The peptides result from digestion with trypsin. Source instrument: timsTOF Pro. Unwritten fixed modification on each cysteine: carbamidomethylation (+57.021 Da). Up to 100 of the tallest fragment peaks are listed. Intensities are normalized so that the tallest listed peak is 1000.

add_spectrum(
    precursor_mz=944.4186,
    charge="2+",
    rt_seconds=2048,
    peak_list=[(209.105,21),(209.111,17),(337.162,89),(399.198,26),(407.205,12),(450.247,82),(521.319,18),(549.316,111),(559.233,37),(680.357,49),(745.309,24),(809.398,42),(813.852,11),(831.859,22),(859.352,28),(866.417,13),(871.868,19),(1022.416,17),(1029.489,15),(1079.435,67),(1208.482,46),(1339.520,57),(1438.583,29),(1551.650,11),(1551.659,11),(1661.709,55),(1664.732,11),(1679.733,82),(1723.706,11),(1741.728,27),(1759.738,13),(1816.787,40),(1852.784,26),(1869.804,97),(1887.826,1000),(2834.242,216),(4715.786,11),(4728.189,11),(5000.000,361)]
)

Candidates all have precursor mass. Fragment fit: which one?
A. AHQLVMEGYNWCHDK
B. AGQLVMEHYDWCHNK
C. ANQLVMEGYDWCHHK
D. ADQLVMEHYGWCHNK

Choice A (AHQLVMEGYNWCHDK).

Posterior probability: 99%
Interpreted peaks: [(209.11, "b2"), (337.16, "b3"), (399.20, "y3"), (450.25, "b4"), (521.32, "a5"), (549.32, "b5"), (559.23, "y4"), (680.36, "b6"), (745.31, "y5"), (809.40, "b7"), (813.85, "b13^2"), (831.86, "y13-NH3^2"), (859.35, "y6"), (866.42, "b8"), (1022.42, "y7"), (1029.49, "b9"), (1079.44, "y8"), (1208.48, "y9"), (1339.52, "y10"), (1438.58, "y11"), (1551.66, "y12"), (1661.71, "y13-H2O"), (1679.73, "y13"), (1723.71, "b14-H2O"), (1741.73, "b14"), (1816.79, "y14"), (1887.83, "p")]